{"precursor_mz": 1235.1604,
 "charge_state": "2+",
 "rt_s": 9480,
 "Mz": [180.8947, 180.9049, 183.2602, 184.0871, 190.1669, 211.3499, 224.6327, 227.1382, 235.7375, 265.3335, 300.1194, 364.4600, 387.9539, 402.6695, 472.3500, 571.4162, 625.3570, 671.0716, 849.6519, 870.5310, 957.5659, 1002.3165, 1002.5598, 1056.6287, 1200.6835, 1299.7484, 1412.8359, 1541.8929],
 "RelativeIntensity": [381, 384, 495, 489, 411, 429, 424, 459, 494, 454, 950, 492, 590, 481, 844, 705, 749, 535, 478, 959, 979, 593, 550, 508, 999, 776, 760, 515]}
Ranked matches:
- IGLSDDNNVEIVSGVSPSDVILVK 90%
PTMs: none
Formula: C107H181N27O39
Precursor mass error: +2.1 ppm
Bond coverage: 9 of 23
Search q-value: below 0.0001
Protein match: CzcB-like barrel-sandwich hybrid domain-containing protein (CT0377, Q8KFF0)
Organism: Chlorobaculum tepidum
Order taken from the database: I1-V9, S13-G14, P17-D19, I21-K24
Ions assigned: 472.3500 = y4, 571.4162 = y5 +V, 870.5310 = y8 +PSD, 957.5659 = y9 +S, 1056.6287 = y10 +V, 1200.6835 = y12 +SG, 1299.7484 = y13 +V, 1412.8359 = y14 +I, 1541.8929 = y15 +E, 300.1194 = internal PSD, 625.3570 = internal PSDVIL

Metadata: Organism: Chlorobaculum tepidum TLS. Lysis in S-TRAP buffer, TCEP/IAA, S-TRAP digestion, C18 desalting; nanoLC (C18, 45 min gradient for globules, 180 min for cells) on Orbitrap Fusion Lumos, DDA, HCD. Sample details: material: whole cell lysate; time: 40 hours post incubation. Digestion protease: trypsin. Fragmentation: HCD.